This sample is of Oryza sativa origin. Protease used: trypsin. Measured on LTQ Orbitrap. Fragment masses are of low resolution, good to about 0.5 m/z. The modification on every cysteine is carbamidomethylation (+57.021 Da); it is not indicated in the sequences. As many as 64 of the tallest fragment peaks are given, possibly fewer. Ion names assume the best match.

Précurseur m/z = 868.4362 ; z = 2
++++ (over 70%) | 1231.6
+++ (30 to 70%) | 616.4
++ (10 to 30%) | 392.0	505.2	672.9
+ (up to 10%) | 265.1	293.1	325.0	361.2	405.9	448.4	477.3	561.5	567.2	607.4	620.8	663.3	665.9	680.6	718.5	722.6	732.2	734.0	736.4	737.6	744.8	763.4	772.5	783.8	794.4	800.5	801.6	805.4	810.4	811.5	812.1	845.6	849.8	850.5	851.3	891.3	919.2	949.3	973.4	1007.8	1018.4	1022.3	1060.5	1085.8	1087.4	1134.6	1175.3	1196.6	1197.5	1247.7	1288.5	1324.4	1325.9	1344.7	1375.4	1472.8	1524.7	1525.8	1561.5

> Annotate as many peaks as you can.
y(4) 448.4
y(5) 561.5
y(7) 763.4
y(8) 891.3
y(10) 1134.6
y(11) 1231.6
y(11)^2+ 616.4
y(12) 1344.7
y(12)^2+ 672.9
y(13)^2+ 722.6
b(2) 293.1
b(3) 392.0
b(4) 505.2
b(7) 845.6
b(8) 973.4
b(11) 1288.5
a(2) 265.1
a(4) 477.3

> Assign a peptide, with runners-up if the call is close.
YEVLPGWQSDISSVR
Assignment confidence: near certain, 99%
Alternatives: n/a

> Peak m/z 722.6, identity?
The ion y(13)^2+ accounts for m/z 722.6: the last 13 residues (VLPGWQSDISSVR), charge 2+.

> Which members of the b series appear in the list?
b2, b3, b4, b7, b8 and b11.

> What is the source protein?
Adenylosuccinate synthetase 1, chloroplastic (PURA1, Q10R17), residues 435 to 449.

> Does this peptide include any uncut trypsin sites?
It has none.